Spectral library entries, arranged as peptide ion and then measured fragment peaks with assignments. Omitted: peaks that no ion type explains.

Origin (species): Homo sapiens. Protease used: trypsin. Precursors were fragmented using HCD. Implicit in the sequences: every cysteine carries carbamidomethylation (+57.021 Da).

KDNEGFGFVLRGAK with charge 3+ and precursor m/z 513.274
(120.08) 100 (F immonium)
(129.10) 40 (y(1)-H2O)
(130.09) 15 (y(1)-NH3)
(147.11) 19 (y(1))
(177.10) 8 (int. GF-CO)
(205.10) 3 (int. GF)
(226.12) 4 (b(2)-H2O)
(230.08) 7 (int. DN)
(244.09) 4 (int. NE)
(244.13) 4 (b(2))
(275.17) 4 (y(3))
(322.22) 8 (y(6)²⁺)
(395.75) 7 (y(7)²⁺)
(424.26) 11 (y(8)²⁺)
(431.27) 6 (y(4))
(507.60) 16 (p-NH3³⁺)
(526.31) 6 (y(10)²⁺)
(527.21) 6 (b(5)-NH3)
(527.33) 5 (y(5)-NH3)
(544.23) 10 (b(5))
(544.36) 34 (y(5))
(590.83) 3 (y(11)²⁺)
(626.40) 4 (y(6)-NH3)
(643.42) 29 (y(6))
(647.85) 7 (y(12)²⁺)
(691.31) 4 (b(6))
(696.36) 4 (b(13)²⁺)
(696.85) 7 (y(13)-NH3²⁺)
(705.36) 24 (y(13)²⁺)
(730.31) 4 (b(7)-H2O)
(731.30) 4 (b(7)-NH3)
(748.32) 16 (b(7))
(790.49) 10 (y(7))
(847.51) 21 (y(8))
(895.39) 9 (b(8))
(1051.60) 7 (y(10))
Confidence: 99%